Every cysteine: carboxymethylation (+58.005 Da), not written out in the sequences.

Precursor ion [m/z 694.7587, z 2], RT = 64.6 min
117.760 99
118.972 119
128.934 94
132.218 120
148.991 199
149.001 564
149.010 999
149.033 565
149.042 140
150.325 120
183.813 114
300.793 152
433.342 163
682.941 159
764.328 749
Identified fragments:
764.328	y8
Candidates:
1) DCNSFPGGASSCK [0.60]
2) anything else [0.40]
Observed mass: 1387.503 Da

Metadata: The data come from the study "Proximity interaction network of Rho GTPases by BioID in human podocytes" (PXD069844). Origin (species): Homo sapiens. Peptides were generated by digestion with trypsin. The experiment used Orbitrap Fusion as its mass spectrometer.